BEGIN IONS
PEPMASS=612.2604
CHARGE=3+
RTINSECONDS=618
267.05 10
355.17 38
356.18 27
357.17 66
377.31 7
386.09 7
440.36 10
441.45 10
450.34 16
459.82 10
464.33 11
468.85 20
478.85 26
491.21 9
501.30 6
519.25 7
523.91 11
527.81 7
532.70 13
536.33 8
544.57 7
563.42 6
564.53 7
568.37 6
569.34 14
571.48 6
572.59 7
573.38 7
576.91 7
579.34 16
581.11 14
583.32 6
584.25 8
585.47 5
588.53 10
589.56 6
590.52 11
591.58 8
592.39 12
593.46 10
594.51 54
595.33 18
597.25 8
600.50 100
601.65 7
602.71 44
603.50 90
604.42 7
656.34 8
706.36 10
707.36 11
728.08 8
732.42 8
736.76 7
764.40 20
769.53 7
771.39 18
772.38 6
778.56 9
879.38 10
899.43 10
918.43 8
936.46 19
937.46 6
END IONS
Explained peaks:
m/z 440.36: y8 2+
m/z 441.45: b9-H2O 2+ or b5
m/z 450.34: b9 2+
m/z 464.33: y4
m/z 468.85: y9 2+
m/z 478.85: b10 2+
m/z 523.91: y10-H2O 2+
m/z 532.70: y10 2+
m/z 536.33: b11 2+
m/z 569.34: b6
m/z 590.52: y11 2+
m/z 592.39: y5
m/z 656.34: b7
m/z 707.36: y6
m/z 736.76: b15 2+
m/z 764.40: y7
m/z 771.39: b8
m/z 772.38: b8 M+1
m/z 778.56: b16-H2O 2+
m/z 879.38: y8
m/z 899.43: b9
m/z 918.43: y9-H2O
m/z 936.46: y9
m/z 937.46: y9 M+1
Best candidate: TPAGNQSDQGN[+0.9840]GDQTTDK 0.99
Modified residues: deamidation on N11
Elemental formula: C70H111N23O35
Calculated monoisotopic mass: 1833.7613 Da
Precursor mass error: -1.0 ppm
Share of listed intensity explained: 30%
Cleavages seen: 10 of 17
Protein match: Mitochondria-eating protein C-terminal domain-containing protein (A0A8W8KSA7)
Location: 667-684

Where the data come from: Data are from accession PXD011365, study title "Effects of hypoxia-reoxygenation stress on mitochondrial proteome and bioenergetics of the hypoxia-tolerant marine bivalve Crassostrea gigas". Material from Magallana gigas was analysed. Experimental condition: material: gill mitochondria; extract: phosphoprotein-enriched mitochondrial proteins. enzyme=trypsin. Fragment ions were generated by CID. Fragment tolerance: 0.5 m/z.